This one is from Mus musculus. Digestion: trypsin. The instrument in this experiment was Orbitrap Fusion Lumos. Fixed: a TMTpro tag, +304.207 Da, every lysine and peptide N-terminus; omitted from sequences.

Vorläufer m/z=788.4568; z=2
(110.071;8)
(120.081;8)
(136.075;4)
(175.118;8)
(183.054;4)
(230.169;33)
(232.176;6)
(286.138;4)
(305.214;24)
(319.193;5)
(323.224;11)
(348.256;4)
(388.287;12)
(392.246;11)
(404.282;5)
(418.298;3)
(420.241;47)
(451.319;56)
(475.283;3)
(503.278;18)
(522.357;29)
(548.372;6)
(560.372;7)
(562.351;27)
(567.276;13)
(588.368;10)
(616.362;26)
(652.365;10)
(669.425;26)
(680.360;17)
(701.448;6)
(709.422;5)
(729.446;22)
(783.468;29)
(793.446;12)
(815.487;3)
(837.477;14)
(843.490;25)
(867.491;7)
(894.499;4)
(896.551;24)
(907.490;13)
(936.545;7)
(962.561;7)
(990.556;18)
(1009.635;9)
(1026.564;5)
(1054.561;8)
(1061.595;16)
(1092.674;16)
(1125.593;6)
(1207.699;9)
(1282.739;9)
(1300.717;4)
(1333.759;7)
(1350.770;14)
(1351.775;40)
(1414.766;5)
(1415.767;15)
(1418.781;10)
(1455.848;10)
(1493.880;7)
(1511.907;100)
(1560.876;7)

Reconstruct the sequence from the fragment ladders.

A precursor at m/z 788.4568 with charge 2+ means a neutral mass of 1574.899 Da.

The y series is read from the C-terminus and starts from water plus a proton (19.018):
y1 451.319: +432.301 = K(+304.21)
y2 522.357: +71.038 = A
y3 669.425: +147.068 = F
y4 783.468: +114.043 = N
y5 896.551: +113.083 = L/I
y6 1009.635: +113.084 = L/I
End of the y ladder to MH+: 566.27 = a gap (could be D + M(+15.99), or M + M, after taking off the terminal +304.21, in either order)

b-ion series, N-terminus onward, starting at 1.007 (a proton):
b1 420.241: +419.234 = D with the terminal +304.21
b2 567.276: +147.035 = M(+15.99)
b3 680.360: +113.084 = L/I
b4 793.446: +113.086 = L/I
b5 907.490: +114.044 = N
b6 1054.561: +147.071 = F
b7 1125.593: +71.032 = A
MH+ minus water minus the last b ion: 432.30 = K(+304.21)

Peptide: DM[+15.9949]ILNFAK | calculated mass: 1574.899 Da. Caveat: nothing in these steps tells L from I.

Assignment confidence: very high, 99%
Interpreted peaks:
| m/z | ion |
|---|---|
| 451.319 | y1 |
| 522.357 | y2 |
| 669.425 | y3 |
| 783.468 | y4 |
| 896.551 | y5 |
| 1009.635 | y6 |
| 420.241 | b1 |
| 567.276 | b2 |
| 680.360 | b3 |
| 793.446 | b4 |
| 907.490 | b5 |
| 1054.561 | b6 |
| 1125.593 | b7 |
| 1092.674 | y7-CH4SO |
| 503.278 | b2-CH4SO |
| 616.362 | b3-CH4SO |
| 729.446 | b4-CH4SO |
| 843.490 | b5-CH4SO |
| 990.556 | b6-CH4SO |
| 1061.595 | b7-CH4SO |
| 652.365 | a3 |
| 1026.564 | a6 |
| 120.081 | F immonium |
| 305.214 | whole tag |